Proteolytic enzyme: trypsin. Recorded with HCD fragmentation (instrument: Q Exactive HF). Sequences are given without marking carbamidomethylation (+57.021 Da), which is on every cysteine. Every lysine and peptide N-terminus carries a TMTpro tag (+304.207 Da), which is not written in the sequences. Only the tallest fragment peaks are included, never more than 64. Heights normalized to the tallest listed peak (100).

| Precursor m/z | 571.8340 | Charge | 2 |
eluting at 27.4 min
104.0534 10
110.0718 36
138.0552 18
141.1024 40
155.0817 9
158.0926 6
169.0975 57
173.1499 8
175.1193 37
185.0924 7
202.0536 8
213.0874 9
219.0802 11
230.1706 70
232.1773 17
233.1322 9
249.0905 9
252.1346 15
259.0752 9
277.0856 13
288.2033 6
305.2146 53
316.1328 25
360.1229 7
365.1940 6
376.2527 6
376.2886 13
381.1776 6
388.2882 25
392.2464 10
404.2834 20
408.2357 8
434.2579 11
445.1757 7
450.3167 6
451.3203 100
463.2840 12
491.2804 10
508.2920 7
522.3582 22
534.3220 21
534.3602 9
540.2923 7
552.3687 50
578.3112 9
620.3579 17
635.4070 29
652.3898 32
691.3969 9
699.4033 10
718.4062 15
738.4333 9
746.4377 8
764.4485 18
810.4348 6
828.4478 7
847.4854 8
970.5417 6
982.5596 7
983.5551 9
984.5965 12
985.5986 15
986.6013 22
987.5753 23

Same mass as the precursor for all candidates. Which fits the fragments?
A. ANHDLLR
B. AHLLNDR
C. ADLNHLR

C
Counting the matched b and y ions gives 3 for A, 2 for B and 6 for C.

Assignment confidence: 0.95
Labelled peaks: 110.07 = imm H, 158.09 = y1-NH3, 175.12 = y1, 288.20 = y2, 305.21 = cleaved tag, 376.25 = b1, 408.24 = y3-NH3, 463.28 = a2, 491.28 = b2, 652.39 = y5, 718.41 = b4